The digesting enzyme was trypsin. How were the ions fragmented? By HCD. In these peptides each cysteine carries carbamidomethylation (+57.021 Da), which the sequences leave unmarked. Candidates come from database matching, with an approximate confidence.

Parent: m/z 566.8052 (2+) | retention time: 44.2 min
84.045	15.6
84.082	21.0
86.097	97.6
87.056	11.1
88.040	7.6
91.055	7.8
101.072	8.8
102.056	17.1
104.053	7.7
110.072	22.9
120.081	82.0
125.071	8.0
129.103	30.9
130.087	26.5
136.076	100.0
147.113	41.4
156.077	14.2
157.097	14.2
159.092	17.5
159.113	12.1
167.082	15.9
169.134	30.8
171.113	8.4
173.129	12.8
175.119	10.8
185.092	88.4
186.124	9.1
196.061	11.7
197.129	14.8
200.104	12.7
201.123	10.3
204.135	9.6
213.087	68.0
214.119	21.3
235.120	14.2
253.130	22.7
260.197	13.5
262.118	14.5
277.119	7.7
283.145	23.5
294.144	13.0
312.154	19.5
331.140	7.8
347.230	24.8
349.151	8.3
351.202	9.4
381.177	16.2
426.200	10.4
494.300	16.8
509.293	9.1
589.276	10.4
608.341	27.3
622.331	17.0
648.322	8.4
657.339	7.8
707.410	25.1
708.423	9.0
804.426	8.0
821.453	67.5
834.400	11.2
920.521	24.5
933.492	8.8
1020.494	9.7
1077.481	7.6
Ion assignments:
147.113  y1 +K
260.197  y2 +I
347.230  y3 +S
494.300  y4 +F
608.341  y5 +N
707.410  y6 +V
821.453  y7 +N
920.521  y8 +V
509.293  y9^2 +P
213.087  b2 +DP
312.154  b3 +V
426.200  b4 +N
129.103  y1-H2O
130.087  y1-NH3
804.426  y7-NH3
294.144  b3-H2O
88.040  a1
185.092  a2
169.134  internal PV-CO
173.129  internal SI-CO
186.124  internal VN-CO
197.129  internal PV
201.123  internal SI
214.119  internal VN
262.118  internal NF
331.140  internal NFS-H2O
349.151  internal NFS
84.082  imm(K-NH3)
86.097  imm(L/I)
87.056  imm(N)
120.081  imm(F)
Call: DPVNVNFSIK
P(correct): 99%
Other possibilities: none
Explained intensity: 63% | Backbone bonds with an ion: 9 of 9 | Measured neutral mass: 1131.596 Da